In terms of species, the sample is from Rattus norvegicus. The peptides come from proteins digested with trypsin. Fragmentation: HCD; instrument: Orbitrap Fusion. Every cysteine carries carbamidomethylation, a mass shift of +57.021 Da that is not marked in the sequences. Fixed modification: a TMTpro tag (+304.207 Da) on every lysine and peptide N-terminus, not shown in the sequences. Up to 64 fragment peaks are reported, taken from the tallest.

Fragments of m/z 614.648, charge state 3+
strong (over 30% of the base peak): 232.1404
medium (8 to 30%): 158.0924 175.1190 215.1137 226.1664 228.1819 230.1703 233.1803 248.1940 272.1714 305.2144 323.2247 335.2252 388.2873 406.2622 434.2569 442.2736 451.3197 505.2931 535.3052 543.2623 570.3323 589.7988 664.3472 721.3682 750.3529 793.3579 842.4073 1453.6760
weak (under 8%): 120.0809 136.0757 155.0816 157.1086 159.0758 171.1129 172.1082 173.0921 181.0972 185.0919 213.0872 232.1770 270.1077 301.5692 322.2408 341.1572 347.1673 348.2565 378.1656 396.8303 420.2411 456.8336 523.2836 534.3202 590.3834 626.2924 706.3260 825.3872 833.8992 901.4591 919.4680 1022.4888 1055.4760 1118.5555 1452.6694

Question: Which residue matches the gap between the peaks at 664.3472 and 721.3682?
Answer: Difference 57.0210, in line with glycine (G) (residue mass 57.0215).

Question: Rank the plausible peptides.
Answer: {"TEEGPTLSYGRDGR": "secure, 99%"}

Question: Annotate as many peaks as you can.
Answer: Y immonium at 136.0757, y1-H2O at 157.1086, y1-NH3 at 158.0924, y1 at 175.1190, y2-NH3 at 215.1137, y2 at 232.1404, whole tag at 305.2144, y3 at 347.1673, b1 at 406.2622, b2 at 535.3052, y5-NH3 at 543.2623, y11 2+ at 589.7988, b3 at 664.3472, y6-NH3 at 706.3260, b4 at 721.3682, y7-NH3 at 793.3579, b6-H2O at 901.4591, b6 at 919.4680

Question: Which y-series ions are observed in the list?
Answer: y1, y2, y3 and y11.

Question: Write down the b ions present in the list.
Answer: b1, b2, b3, b4 and b6.